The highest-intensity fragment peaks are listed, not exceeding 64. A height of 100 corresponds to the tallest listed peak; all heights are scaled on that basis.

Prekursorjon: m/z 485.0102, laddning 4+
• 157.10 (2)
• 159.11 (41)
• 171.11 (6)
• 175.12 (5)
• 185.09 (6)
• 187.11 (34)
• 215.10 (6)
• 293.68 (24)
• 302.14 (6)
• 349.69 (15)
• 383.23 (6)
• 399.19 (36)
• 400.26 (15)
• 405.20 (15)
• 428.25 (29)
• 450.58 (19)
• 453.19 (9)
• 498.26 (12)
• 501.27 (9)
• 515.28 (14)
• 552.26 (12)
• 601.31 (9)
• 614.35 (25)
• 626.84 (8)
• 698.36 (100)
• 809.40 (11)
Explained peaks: 157.10 int PS-CO, 159.11 a2, 171.11 int GL, 185.09 int PS, 187.11 b2, 215.10 int VD, 302.14 int SVD, 349.69 y6^2+, 399.19 int PSVD, 405.20 y7-NH3^2+, 428.25 int KEGL, 453.19 int PSMH, 498.26 b10-NH3^2+, 501.27 b5, 552.26 int PSMHV, 601.31 y5, 614.35 b6, 698.36 y6, 809.40 y7-NH3
Sequence: SVKEGLPSVDVQPSMHVK
Confidence: 90%
Backbone bonds with an ion: 5 of 17
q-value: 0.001
Organism: Pseudomonas putida
Stretches of unproven order: S1-V2, K3-G5, P7-Q12, S14-K18

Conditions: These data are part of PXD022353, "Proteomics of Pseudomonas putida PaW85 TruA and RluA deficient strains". The biological material was derived from Pseudomonas putida KT2440. Experimental condition: strain: PaW85 (KT2440 isogenic); material: whole cells; genotype: truA deletion; medium: M9 glucose + casamino acids; time: mid-log phase. The proteins had been digested by trypsin. Data acquired on LTQ Orbitrap XL.